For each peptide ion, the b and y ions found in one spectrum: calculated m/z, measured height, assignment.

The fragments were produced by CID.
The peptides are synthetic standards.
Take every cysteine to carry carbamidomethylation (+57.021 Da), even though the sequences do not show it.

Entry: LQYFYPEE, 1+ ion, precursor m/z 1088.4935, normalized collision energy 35
-----
• 715.3450 → 1000 b5
• 537.2191 → 240 y4
• 374.1558 → 220 y3
• 847.3509 → 130 y6
• 941.4404 → 120 b7
• 405.2133 → 100 b3
• 552.2817 → 60 b4
• 684.2875 → 60 y5
• 812.3978 → 40 b6
-----

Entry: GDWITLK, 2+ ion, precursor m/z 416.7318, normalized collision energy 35
-----
• 660.4079 → 1000 y5
• 330.7076 → 550 y5(2+)
• 361.2445 → 520 y3
• 474.3286 → 360 y4
• 173.0557 → 280 b2
• 359.1350 → 180 b3
• 472.2191 → 150 b4
• 260.1969 → 100 y2
• 388.2211 → 100 y6(2+)
• 147.1128 → 90 y1
• 686.3508 → 80 b6
• 573.2667 → 50 b5
• 237.6679 → 20 y4(2+)
-----

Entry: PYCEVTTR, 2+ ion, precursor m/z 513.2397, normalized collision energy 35
-----
• 765.3560 → 1000 y6
• 605.3253 → 280 y5
• 928.4193 → 210 y7
• 261.1234 → 180 b2
• 476.2827 → 160 y4
• 377.2143 → 140 y3
• 421.1540 → 140 b3
• 464.7133 → 80 y7(2+)
• 550.1966 → 80 b4
• 649.2650 → 60 b5
• 276.1666 → 30 y2
• 383.1816 → 30 y6(2+)
• 750.3127 → 20 b6
• 175.1190 → 10 y1
-----

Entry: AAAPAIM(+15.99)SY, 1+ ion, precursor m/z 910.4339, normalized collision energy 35
-----
• 697.3225 → 1000 y6
• 768.3597 → 290 y7
• 642.3279 → 180 b7
• 495.2926 → 120 b6
• 729.3600 → 110 b8
• 529.2327 → 50 y4
• 416.1486 → 30 y3
• 382.2085 → 20 b5
-----

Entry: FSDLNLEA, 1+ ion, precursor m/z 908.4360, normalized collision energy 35
-----
• 819.3883 → 1000 b7
• 690.3457 → 770 b6
• 577.2617 → 260 b5
• 559.3086 → 80 y5
• 446.2245 → 70 y4
• 463.2187 → 60 b4
• 350.1347 → 40 b3
• 674.3356 → 40 y6
• 332.1816 → 30 y3
• 761.3676 → 10 y7
-----

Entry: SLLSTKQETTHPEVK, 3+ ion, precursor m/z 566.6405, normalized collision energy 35
-----
• 749.3990 → 1000 y13(2+)
• 726.8701 → 460 b13(2+)
• 692.8570 → 320 y12(2+)
• 246.1812 → 160 y2
• 472.2766 → 150 y4
• 649.3409 → 120 y11(2+)
• 201.1234 → 100 b2
• 613.8224 → 90 b11(2+)
• 545.2930 → 80 b10(2+)
• 776.4043 → 80 b14(2+)
• 494.7691 → 70 b9(2+)
• 534.7697 → 70 y9(2+)
• 502.2871 → 50 b5
• 598.8171 → 50 y10(2+)
• 609.3355 → 50 y5
• 710.3832 → 50 y6
• 811.4308 → 40 y7
• 314.2074 → 30 b3
• 305.1714 → 20 y5(2+)
• 401.2395 → 20 b4
• 406.2191 → 20 y7(2+)
• 470.7404 → 20 y8(2+)
• 630.3821 → 20 b6
• 662.3488 → 20 b12(2+)
• 758.4407 → 20 b7
• 887.4833 → 20 b8
• 940.4734 → 20 y8
• 1068.5320 → 20 y9
• 1089.5786 → 20 b10
• 444.2453 → 10 b8(2+)
• 805.9410 → 10 y14(2+)
-----

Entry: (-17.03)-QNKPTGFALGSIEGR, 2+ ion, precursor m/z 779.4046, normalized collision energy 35
-----
• 1204.6321 → 1000 y12
• 618.3206 → 610 y6
• 802.4418 → 580 y8
• 1006.5316 → 420 y10
• 731.4046 → 380 y7
• 949.5101 → 190 y9
• 666.8671 → 150 y13(2+)
• 1107.5793 → 140 y11
• 561.2991 → 130 y5
• 940.4887 → 130 b9
• 602.8196 → 110 y12(2+)
• 756.3675 → 110 b7
• 1326.6688 → 100 b13
• 232.1404 → 90 y2
• 474.2671 → 90 y4
• 552.2776 → 70 b5
• 827.4046 → 70 b8
• 361.1830 → 60 y3
• 997.5101 → 50 b10
• 226.0822 → 40 b2
• 451.2299 → 40 b4
• 354.1772 → 30 b3
• 609.2991 → 30 b6
• 499.2587 → 20 b10(2+)
• 1084.5422 → 20 b11
• 1197.6262 → 20 b12
• 475.2587 → 10 y9(2+)
• 554.2933 → 10 y11(2+)
• 1383.6903 → 10 b14
-----

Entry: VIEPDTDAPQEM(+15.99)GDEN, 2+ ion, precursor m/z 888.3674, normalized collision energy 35
-----
• 841.3938 → 1000 b8
• 935.3411 → 950 y8
• 770.3567 → 180 b7
• 1006.3782 → 180 y9
• 1066.5051 → 140 b10
• 1434.5326 → 140 y13
• 1342.5831 → 130 b12
• 1195.5477 → 110 b11
• 710.2297 → 100 y6
• 342.2024 → 80 b3
• 581.1872 → 70 y5
• 655.3297 → 50 b6
• 1121.4052 → 50 y10
• 434.1518 → 30 y4
• 1222.4529 → 30 y11
• 554.2820 → 20 b5
• 938.4465 → 20 b9
• 1399.6046 → 20 b13
• 1514.6315 → 20 b14
• 838.2883 → 10 y7
-----

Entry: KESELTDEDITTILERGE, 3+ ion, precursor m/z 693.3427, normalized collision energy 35
-----
• 937.4731 → 1000 b16(2+)
• 603.3097 → 650 y5
• 681.8172 → 620 b12(2+)
• 965.9838 → 590 b17(2+)
• 490.2256 → 450 y4
• 738.3592 → 450 b13(2+)
• 794.9012 → 430 b14(2+)
• 859.4225 → 240 b15(2+)
• 716.3937 → 180 y6
• 631.2933 → 130 b11(2+)
• 361.1830 → 120 y3
• 817.4414 → 110 y7
• 918.4891 → 100 y8
• 580.7695 → 70 b10(2+)
• 910.9417 → 70 y16(2+)
• 459.7482 → 60 y8(2+)
• 638.3250 → 60 y11(2+)
• 587.3035 → 50 b5
• 975.4630 → 50 y17(2+)
• 1160.5317 → 50 b10
• 1047.4476 → 40 b9
• 205.0819 → 20 y2
• 358.7005 → 20 y6(2+)
• 409.2243 → 20 y7(2+)
• 474.2195 → 20 b4
• 516.2902 → 20 y9(2+)
• 524.2275 → 20 b9(2+)
• 573.8037 → 20 y10(2+)
• 746.3623 → 20 y13(2+)
• 803.3781 → 20 b7
• 867.4256 → 20 y15(2+)
• 932.4207 → 20 b8
• 1261.5795 → 20 b11
-----

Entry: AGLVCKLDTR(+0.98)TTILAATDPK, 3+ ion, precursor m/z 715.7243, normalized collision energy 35
-----
• 893.9902 → 1000 b17(2+)
• 602.3144 → 860 y6
• 772.4293 → 800 b14(2+)
• 807.9478 → 610 b15(2+)
• 531.2773 → 570 y5
• 843.4664 → 510 b16(2+)
• 244.1656 → 470 y2
• 828.4825 → 350 y8
• 951.5037 → 330 b18(2+)
• 359.1925 → 290 y3
• 558.2975 → 280 b10(2+)
• 902.9773 → 280 y16(2+)
• 929.5302 → 250 y9
• 460.2402 → 240 y4
• 952.5115 → 230 y17(2+)
• 1030.5779 → 220 y10
• 608.8214 → 160 b11(2+)
• 857.4550 → 140 b8
• 629.3439 → 130 b6
• 659.3452 → 130 b12(2+)
• 742.4280 → 130 b7
• 341.2183 → 110 b4
• 644.8590 → 90 y12(2+)
• 958.5026 → 80 b9
• 501.2490 → 70 b5
• 758.9145 → 70 y14(2+)
• 242.1499 → 60 b3
• 702.3724 → 60 y13(2+)
• 822.9620 → 60 y15(2+)
• 594.3351 → 50 y11(2+)
• 1115.5878 → 50 b10
• 429.2311 → 30 b8(2+)
• 515.7926 → 30 y10(2+)
• 1000.0301 → 30 b19(2+)
• 1216.6354 → 30 b11
• 1430.7672 → 30 b13
• 358.2029 → 20 y7(2+)
• 465.2687 → 20 y9(2+)
• 1009.0535 → 20 y18(2+)
• 1187.6631 → 20 y11
• 479.7549 → 10 b9(2+)
• 1317.6831 → 10 b12
-----

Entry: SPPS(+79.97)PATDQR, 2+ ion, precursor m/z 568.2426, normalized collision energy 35
-----
• 519.2521 → 1000 y4
• 303.1775 → 440 y2
• 476.2002 → 380 y8(2+)
• 546.1960 → 340 b5
• 687.3420 → 320 y6
• 524.7266 → 270 y9(2+)
• 833.3077 → 220 b8
• 951.3931 → 210 y8
• 427.6738 → 160 y7(2+)
• 449.1432 → 90 b4
• 418.2045 → 80 y3
• 854.3404 → 80 y7
• 185.0921 → 50 b2
• 175.1190 → 30 y1
• 590.2892 → 30 y5
• 282.1448 → 20 b3
• 617.2331 → 20 b6
• 718.2808 → 20 b7
• 961.3663 → 10 b9
-----

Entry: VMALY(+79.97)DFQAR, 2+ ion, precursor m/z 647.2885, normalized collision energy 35
-----
• 532.2341 → 1000 y8(2+)
• 879.3397 → 230 y6
• 1063.4608 → 220 y8
• 302.1533 → 180 b3
• 636.3100 → 160 y5
• 231.1162 → 150 b2
• 992.4237 → 140 y7
• 415.2374 → 90 b4
• 374.2146 → 80 y3
• 246.1561 → 60 y2
• 521.2831 → 60 y4
• 773.2939 → 50 b6
• 496.7155 → 40 y7(2+)
• 658.2670 → 30 b5
• 920.3624 → 30 b7
• 1048.4209 → 30 b8
• 597.7543 → 20 y9(2+)
• 1119.4580 → 10 b9
-----